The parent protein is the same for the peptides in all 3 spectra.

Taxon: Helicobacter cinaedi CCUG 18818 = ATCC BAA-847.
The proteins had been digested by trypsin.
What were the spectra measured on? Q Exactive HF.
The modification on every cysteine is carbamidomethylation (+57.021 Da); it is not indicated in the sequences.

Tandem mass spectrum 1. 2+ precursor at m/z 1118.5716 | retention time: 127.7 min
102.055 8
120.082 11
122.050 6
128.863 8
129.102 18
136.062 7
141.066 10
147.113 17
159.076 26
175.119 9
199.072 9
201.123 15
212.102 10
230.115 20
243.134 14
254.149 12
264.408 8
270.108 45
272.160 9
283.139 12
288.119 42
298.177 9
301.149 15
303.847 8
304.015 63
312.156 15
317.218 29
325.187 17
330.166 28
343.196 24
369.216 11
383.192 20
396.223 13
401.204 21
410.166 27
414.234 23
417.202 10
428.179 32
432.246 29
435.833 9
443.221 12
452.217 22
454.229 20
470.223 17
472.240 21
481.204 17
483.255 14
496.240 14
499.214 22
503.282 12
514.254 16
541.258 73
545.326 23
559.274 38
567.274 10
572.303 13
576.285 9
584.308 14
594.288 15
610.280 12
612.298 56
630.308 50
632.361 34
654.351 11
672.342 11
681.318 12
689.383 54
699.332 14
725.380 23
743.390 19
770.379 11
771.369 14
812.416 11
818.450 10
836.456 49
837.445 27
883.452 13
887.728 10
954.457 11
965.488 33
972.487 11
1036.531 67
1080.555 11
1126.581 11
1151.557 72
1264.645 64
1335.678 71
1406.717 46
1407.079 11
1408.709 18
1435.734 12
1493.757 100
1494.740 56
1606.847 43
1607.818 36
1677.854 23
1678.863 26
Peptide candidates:
1. ASELSAALSAAIDAEFGSLDGLK - very strong
Assignments: 1493.757: y15 | 541.258: b6-H2O | 1151.557: y11 | 1335.678: y13 | 1036.531: y10 | 1264.645: y12 | 612.298: b7-H2O | 689.383: y7 | 630.308: b7 | 836.456: y8 | 1406.717: y14 | 270.108: b3-H2O | 1606.847: y16 | 288.119: b3 | 559.274: b6 | 632.361: y6 | 965.488: y9 | 317.218: y3 | 432.246: y4 | 330.166: internal SEL | 1678.863: y17 isotope | 159.076: b2 | 343.196: internal LSAA | 414.234: y4-H2O | 725.380: b8-H2O | 1677.854: y17 | 545.326: y5 | 401.204: b4 | 230.115: internal SAA | 383.192: b4-H2O | 743.390: b8 | 129.102: y1-H2O | 470.223: b5-H2O | 147.113: y1 | 201.123: internal LS | 312.156: internal SEL-H2O | 243.134: internal EL | 883.452: b10-H2O | 254.149: internal LSA-H2O | 972.487: b11 | 120.082: immonium F | 812.416: b9-H2O | 567.274: y11-H2O 2+ | 141.066: b2-H2O | 818.450: y8-H2O | 212.102: internal SAA-H2O | 576.285: y11 2+ | 272.160: internal LSA | 102.055: immonium E

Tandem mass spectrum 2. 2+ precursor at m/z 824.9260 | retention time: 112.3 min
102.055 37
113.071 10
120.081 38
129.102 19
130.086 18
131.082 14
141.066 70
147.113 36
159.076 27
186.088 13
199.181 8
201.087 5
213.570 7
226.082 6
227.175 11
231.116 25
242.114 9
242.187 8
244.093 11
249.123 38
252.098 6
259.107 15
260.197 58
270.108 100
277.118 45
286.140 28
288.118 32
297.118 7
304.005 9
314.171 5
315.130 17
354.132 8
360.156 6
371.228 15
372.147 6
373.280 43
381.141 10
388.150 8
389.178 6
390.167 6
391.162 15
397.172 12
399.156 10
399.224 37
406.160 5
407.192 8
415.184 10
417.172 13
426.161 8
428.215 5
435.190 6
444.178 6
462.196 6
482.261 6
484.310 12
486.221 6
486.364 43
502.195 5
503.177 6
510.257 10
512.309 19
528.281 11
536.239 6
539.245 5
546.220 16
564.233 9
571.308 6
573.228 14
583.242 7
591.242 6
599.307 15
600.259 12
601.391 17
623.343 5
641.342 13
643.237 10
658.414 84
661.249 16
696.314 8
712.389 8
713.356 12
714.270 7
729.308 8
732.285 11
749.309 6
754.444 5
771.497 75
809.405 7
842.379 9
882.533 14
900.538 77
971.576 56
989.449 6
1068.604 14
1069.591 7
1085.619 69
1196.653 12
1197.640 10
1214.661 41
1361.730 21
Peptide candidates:
1. GTEFENAELGDIILK - very strong
Assignments: 270.108: b3-H2O | 658.414: y6 | 900.538: y8 | 771.497: y7 | 141.066: b2-H2O | 1085.619: y10 | 260.197: y2 | 971.576: y9 | 277.118: internal EF | 486.364: y4 | 373.280: y3 | 1214.661: y11 | 249.123: internal EF-CO | 120.081: immonium F | 399.224: internal LGDI | 102.055: immonium E | 147.113: y1 | 288.118: b3 | 286.140: internal LGD | 159.076: b2 | 1361.730: y12 | 129.102: y1-H2O | 130.086: y1-NH3 | 601.391: y5 | 315.130: internal ENA | 546.220: b5-H2O | 661.249: b6-NH3 | 391.162: internal FEN | 259.107: internal EF-H2O | 131.082: a2 | 882.533: y8-H2O | 186.088: internal NA | 417.172: b4-H2O | 1196.653: y11-H2O | 732.285: b7-NH3 | 227.175: internal II | 244.093: internal EN | 415.184: internal ELGD | 1197.640: y11-NH3 | 564.233: b5 | 407.192: a4 | 242.187: y2-H2O | 199.181: internal II-CO | 388.150: internal EFE-H2O | 297.118: internal ENA-H2O | 749.309: b7 | 462.196: internal FENA | 435.190: b4 | 226.082: internal EN-H2O | 536.239: a5 | 406.160: internal EFE | 201.087: internal AE | 314.171: internal AEL | 428.215: internal NAEL

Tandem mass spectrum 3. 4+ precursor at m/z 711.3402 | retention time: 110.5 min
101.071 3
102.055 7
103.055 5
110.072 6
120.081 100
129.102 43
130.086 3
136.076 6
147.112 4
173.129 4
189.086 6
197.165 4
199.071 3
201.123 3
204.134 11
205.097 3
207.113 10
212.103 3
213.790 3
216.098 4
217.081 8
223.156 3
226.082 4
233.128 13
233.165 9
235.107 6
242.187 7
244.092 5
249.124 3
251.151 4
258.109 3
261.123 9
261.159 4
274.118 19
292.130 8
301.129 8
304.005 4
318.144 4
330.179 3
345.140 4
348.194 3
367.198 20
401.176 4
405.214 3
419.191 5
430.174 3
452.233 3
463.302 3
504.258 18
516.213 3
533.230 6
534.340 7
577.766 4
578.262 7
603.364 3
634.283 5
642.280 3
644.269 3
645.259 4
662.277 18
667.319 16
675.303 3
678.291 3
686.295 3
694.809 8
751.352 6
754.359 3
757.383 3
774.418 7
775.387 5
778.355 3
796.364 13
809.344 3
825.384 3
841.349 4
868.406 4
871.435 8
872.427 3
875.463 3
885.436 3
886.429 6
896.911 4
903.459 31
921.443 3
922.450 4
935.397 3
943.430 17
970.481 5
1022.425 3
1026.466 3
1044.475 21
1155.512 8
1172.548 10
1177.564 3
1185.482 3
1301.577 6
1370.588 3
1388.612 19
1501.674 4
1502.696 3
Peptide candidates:
1. KLPYGTNEFGSFLSEQTFEYHYGK - very strong
Assignments: 120.081: immonium F | 129.102: y1-H2O | 903.459: b8 | 1044.475: y8 | 367.198: y3 | 274.118: internal FGS-H2O | 1388.612: y11 | 504.258: y4 | 662.277: internal PYGTNE | 943.430: y7 | 667.319: y5 | 796.364: y6 | 233.128: internal PY-CO | 204.134: y2 | 1172.548: y9 | 207.113: internal SF-CO | 233.165: internal FL-CO | 261.123: internal PY | 217.081: internal SE | 292.130: internal FGS | 1155.512: y9-NH3 | 694.809: y11 2+ | 301.129: internal YH | 102.055: immonium E | 774.418: b7 | 242.187: b2 | 578.262: y9-NH3 2+ | 110.072: immonium H | 886.429: b8-NH3 | 1301.577: y10 | 136.076: immonium Y | 235.107: internal SF | 751.352: y12 2+ | 189.086: internal SE-CO | 419.191: internal PYGT | 244.092: internal NE | 318.144: internal PYG | 261.159: internal FL | 896.911: y15 2+ | 147.112: y1 | 577.766: y9-H2O 2+ | 216.098: internal TN | 345.140: internal TNE | 173.129: internal LS-CO | 868.406: y14 2+ | 226.082: internal NE-H2O | 875.463: a8 | 199.071: internal SE-H2O | 330.179: internal SFL-H2O | 1026.466: y8-H2O | 686.295: y11-NH3 2+ | 201.123: internal LS | 452.233: b8 2+ | 1370.588: y11-H2O | 430.174: internal EYH | 778.355: y6-H2O | 101.071: immonium Q | 405.214: internal GSFL | 348.194: internal SFL | 205.097: internal FG | 757.383: b7-NH3 | 258.109: internal EQ | 1177.564: b11-NH3 | 130.086: y1-NH3 | 249.124: internal TF

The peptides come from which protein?
Superoxide dismutase (sodF, A0AAI8MN44).

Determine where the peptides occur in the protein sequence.
KLPYGTNEFGSFLSEQTFEYHYGK (6-29), GTEFENAELGDIILK (44-58), ASELSAALSAAIDAEFGSLDGLK (84-106).

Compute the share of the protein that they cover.
The protein has 212 residues and they cover 62 of them (29%).